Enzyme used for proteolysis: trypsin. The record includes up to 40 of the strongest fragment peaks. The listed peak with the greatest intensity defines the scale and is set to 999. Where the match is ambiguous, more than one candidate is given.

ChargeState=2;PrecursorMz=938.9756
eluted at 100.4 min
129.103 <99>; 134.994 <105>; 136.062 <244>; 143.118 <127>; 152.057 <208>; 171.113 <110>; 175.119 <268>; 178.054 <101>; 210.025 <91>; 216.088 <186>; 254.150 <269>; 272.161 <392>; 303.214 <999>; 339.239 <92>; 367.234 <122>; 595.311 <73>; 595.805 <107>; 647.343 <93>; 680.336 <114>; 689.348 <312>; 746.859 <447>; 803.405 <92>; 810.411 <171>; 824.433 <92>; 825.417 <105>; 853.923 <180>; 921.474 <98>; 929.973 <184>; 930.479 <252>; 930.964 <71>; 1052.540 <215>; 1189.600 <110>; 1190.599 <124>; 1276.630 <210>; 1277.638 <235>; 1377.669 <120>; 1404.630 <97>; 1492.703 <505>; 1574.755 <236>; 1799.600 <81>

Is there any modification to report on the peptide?
Yes, the peptide carries deamidation on N5.

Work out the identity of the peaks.
143.12 (a2), 171.11 (b2), 175.12 (y1), 254.15 (b3-H2O), 272.16 (b3), 303.21 (y2), 367.23 (b4-H2O), 595.31 (y9 2+), 647.34 (y5), 680.34 (y11-H2O 2+), 689.35 (y11 2+), 746.86 (y12 2+), 803.41 (y13 2+), 810.41 (y6), 825.42 (b8), 853.92 (y14 2+), 921.47 (b9-NH3), 929.97 (prec-H2O 2+), 930.48 (prec-H2O 2+ 13C), 1052.54 (y8), 1189.60 (y9), 1190.60 (y9 13C), 1276.63 (y10), 1277.64 (y10 13C), 1377.67 (y11), 1492.70 (y12), 1574.76 (b14)

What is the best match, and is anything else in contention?
GITIN(+0.98)TSHIEYQTDKR, very strong